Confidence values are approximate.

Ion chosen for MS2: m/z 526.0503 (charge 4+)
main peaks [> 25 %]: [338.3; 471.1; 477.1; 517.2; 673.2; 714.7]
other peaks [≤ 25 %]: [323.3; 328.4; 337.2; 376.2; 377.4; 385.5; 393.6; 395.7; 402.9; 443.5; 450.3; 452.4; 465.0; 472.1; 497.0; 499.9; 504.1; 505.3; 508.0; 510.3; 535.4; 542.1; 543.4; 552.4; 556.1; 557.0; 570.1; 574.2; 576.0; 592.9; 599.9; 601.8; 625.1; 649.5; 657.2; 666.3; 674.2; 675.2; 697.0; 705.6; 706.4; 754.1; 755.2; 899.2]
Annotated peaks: 338.3: y4(2+); 376.2: y1; 377.4: y1 isotope; 477.1: y2; 499.9: b8(2+); 517.2: y7(2+); 535.4: b9(2+); 543.4: y8-18(2+); 552.4: y8(2+); 556.1: b4-18; 557.0: b4-18 isotope; 574.2: b4; 599.9: b10(2+); 601.8: y9(2+); 649.5: b11(2+); 673.2: b5; 674.2: b5 isotope; 714.7: y11(2+)
First choice: (+229.16)-GLSSVPEVAEVEPTTK(+229.16) [high]
Modifications: a TMT 6/10/11-plex tag on the N-terminus and a TMT 6/10/11-plex tag on K16; Calculated monoisotopic mass: 2100.1720 Da; Precursor error: +0.0 ppm; Intensity explained: 57%; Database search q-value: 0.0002; Taxon: Mus musculus; Neutral mass: 2100.172 Da; Residues the ladder does not order: G1-S4, P6-E7, P13-T14

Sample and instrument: The sample derives from Mus musculus. Proteins were digested with trypsin. Dissociation method: CID. Fragments were measured at unit resolution, so match them within 0.5 m/z.